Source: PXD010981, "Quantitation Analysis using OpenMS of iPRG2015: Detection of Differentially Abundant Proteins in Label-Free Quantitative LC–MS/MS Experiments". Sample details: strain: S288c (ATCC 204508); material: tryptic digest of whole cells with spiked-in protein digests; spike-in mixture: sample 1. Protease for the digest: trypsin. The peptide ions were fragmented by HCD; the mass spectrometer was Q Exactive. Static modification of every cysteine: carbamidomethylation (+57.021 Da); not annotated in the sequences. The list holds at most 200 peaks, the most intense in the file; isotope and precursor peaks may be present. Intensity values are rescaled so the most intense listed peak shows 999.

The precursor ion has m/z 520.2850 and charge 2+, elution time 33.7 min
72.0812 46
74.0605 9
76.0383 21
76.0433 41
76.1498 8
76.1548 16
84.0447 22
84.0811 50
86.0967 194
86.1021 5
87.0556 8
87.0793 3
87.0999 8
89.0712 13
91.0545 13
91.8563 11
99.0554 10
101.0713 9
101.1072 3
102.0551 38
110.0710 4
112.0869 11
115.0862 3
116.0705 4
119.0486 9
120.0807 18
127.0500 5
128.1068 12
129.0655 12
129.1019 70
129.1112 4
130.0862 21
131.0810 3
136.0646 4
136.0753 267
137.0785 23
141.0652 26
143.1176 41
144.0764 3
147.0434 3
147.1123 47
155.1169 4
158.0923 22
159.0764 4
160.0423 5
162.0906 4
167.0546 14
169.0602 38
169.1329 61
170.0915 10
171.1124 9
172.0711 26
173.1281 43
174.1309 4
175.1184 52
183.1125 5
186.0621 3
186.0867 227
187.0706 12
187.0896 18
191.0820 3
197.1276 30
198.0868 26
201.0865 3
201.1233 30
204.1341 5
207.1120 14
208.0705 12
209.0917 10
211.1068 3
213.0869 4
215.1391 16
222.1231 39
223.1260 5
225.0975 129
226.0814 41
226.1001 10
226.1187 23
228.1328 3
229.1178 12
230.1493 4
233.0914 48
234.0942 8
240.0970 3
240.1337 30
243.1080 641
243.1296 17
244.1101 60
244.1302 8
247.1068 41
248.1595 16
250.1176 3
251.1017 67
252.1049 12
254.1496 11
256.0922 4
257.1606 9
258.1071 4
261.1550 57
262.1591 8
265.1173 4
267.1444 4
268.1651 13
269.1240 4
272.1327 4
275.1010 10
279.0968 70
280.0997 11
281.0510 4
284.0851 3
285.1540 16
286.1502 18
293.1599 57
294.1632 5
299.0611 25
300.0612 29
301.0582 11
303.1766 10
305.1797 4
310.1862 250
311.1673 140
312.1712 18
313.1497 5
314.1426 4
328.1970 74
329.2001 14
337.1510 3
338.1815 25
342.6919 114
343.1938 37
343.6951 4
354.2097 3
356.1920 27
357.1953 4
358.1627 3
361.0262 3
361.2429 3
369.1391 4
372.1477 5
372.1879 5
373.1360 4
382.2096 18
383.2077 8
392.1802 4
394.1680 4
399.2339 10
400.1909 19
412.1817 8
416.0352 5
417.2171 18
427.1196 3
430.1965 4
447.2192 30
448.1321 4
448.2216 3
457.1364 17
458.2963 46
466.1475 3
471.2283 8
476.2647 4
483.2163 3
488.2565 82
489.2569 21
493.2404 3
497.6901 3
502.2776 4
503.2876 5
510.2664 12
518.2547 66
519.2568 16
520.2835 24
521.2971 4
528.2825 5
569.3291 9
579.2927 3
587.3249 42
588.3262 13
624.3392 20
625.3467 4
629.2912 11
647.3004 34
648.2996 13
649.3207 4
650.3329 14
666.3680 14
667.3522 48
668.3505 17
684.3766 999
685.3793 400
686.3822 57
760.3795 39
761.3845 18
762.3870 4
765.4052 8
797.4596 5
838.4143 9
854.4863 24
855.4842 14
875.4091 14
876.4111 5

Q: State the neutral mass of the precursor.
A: Taking the proton mass 1.00728 off the m/z and then multiplying by 2 gives 1038.555 Da.

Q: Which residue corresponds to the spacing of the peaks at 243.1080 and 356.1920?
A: The spacing of 113.0840 matches leucine or isoleucine (L/I), whose residue mass is 113.0841.

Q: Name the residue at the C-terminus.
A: Arginine (R).

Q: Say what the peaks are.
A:
| m/z | ion |
|---|---|
| 175.1184 | y1 +R |
| 303.1766 | y2 +Q |
| 417.2171 | y3 +N |
| 488.2565 | y4 +A |
| 587.3249 | y5 +V |
| 684.3766 | y6 +P |
| 342.6919 | y6++ |
| 797.4596 | y7 +I |
| 399.2339 | y7++ |
| 854.4863 | y8 +G |
| 186.0867 | b2 +AN |
| 243.1080 | b3 +G |
| 356.1920 | b4 +I |
| 286.1502 | y2-NH3 |
| 400.1909 | y3-NH3 |
| 471.2283 | y4-NH3 |
| 667.3522 | y6-NH3 |
| 169.0602 | b2-NH3 |
| 225.0975 | b3-H2O |
| 226.0814 | b3-NH3 |
| 338.1815 | b4-H2O |
| 158.0923 | a2 |
| 328.1970 | a4 |
| 520.2835 | precursor++ |
| 143.1176 | int(GI-CO) |
| 144.0764 | int(NG-CO) |
| 169.1329 | int(PV-CO) |
| 171.1124 | int(GI) |
| 172.0711 | int(NG) |
| 197.1276 | int(PV) |
| 268.1651 | int(GIP) |
| 285.1540 | int(NGI) |
| 314.1426 | int(ANQ) |
| 382.2096 | int(NGIP) |
| 510.2664 | int(PVANQ) |
| 72.0812 | V immonium |
| 84.0447 | Q-NH3 immonium |
| 86.0967 | L/I immonium |
| 87.0556 | N immonium |
| 101.0713 | Q immonium |
| 112.0869 | R-NH3 immonium |
| 187.0896 | b2 isotope |
| 226.1001 | b3-H2O isotope |
| 244.1101 | b3 isotope |
| 329.2001 | a4 isotope |
| 343.1938 | y6++ isotope |
| 343.6951 | y6++ 2nd isotope |
| 357.1953 | b4 isotope |
| 489.2569 | y4 isotope |
| 588.3262 | y5 isotope |
| 668.3505 | y6-NH3 isotope |
| 685.3793 | y6 isotope |
| 686.3822 | y6 2nd isotope |
| 855.4842 | y8 isotope |

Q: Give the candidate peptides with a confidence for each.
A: ANGIPVANQR
Chance of being right: 99%
Looks chimeric with: YDLEAGENK (2+, m/z 519.74): y1 147.1123, y2 261.1550, b2 279.0968, b3 392.1802, y4 447.2192, y5 518.2547, y6 647.3004, y7 760.3795, y8 875.4091